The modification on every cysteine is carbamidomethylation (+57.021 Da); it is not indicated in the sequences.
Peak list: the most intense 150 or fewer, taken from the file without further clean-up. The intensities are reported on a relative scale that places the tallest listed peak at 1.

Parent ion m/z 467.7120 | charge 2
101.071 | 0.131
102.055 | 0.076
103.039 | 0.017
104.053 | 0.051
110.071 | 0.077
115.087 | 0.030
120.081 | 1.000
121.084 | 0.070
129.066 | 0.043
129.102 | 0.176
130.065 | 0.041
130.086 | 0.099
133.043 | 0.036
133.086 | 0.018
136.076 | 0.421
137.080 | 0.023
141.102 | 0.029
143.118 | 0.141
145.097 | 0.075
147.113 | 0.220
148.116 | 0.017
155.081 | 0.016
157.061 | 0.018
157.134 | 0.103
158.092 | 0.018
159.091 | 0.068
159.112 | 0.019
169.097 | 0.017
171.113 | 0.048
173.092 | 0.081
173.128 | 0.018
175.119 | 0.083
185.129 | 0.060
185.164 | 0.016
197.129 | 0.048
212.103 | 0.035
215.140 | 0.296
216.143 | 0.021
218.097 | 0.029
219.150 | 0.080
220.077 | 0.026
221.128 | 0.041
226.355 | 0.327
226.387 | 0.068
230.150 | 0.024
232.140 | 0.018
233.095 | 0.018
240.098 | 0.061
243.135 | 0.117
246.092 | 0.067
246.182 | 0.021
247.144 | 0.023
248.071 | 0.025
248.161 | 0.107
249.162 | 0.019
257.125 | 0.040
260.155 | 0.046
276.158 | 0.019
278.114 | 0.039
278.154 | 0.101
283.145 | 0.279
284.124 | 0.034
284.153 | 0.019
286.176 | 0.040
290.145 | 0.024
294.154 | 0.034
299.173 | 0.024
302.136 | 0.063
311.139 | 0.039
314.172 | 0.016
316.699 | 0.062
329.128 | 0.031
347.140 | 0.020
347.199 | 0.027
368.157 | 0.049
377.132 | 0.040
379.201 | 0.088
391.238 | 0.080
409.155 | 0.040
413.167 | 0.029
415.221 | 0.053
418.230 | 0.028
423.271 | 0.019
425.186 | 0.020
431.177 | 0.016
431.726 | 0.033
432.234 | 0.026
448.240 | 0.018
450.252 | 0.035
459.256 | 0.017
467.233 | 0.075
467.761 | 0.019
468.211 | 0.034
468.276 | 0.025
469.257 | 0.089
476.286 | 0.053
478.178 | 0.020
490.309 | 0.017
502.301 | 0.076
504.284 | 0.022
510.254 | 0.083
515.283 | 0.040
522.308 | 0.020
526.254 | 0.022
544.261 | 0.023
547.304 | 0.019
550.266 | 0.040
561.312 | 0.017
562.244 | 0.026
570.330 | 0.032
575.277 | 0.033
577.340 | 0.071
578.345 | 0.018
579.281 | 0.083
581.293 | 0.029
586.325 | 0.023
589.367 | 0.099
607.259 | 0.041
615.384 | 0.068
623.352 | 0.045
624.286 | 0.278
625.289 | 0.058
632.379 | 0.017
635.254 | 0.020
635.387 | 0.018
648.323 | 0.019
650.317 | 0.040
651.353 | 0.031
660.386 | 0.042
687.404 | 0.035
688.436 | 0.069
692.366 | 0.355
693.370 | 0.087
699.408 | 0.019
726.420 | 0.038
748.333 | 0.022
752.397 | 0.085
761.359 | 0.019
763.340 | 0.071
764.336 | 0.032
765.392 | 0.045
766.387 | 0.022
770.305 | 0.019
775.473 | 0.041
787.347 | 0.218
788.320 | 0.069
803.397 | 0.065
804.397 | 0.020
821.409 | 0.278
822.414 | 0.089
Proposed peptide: FYNMMTK 0.98
Chemical formula: C42H63N9O11S2 | Calculated monoisotopic mass: 933.4088 Da | Error: +0.6 ppm | Matched intensity: 35% | Backbone bonds with an ion: 6 of 6 | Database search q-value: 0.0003 | Source protein: C-myc promoter-binding protein (DENND4A, Q7Z401) | Protein positions: 615-621 | Observed mass: 933.409 Da | Order not shown by the fragments: none
Annotated peaks:
147.113: y1
248.161: y2
379.201: y3
624.286: y5
787.347: y6
311.139: b2
425.186: b3
788.320: b6
129.102: y1-H2O
130.086: y1-NH3
230.150: y2-H2O
607.259: y5-NH3
770.305: b6-H2O
283.145: a2
377.132: internal NMM
409.155: internal YNM
478.178: internal NMMT
104.053: imm M
120.081: imm F
136.076: imm Y
121.084: imm F M+1
137.080: imm Y M+1
148.116: y1 M+1
625.289: y5 M+1
Further peaks fit a co-eluting peptide: LEDSVLMK, 2+, precursor 467.75. Ions: b2 243.135, y2 278.154, y3 391.238, y4 490.309, b5 544.261, y5 577.340, y6 692.366, y7 821.409

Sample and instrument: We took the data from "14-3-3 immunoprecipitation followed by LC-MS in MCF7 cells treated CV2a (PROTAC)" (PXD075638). Taxon: Homo sapiens. Pan-14-3-3 antibody immunoprecipitation from 1 mg lysate on protein A/G magnetic beads, on-bead trypsin digestion, C18 desalting; nanoLC C18 50 cm, 68 min gradient, Orbitrap Exploris 480, DDA HCD positive mode. Sample conditions: strain: MCF7; material: cells; extract: pan-14-3-3 immunoprecipitation. Digested with trypsin. These are HCD spectra acquired on Orbitrap Exploris 480.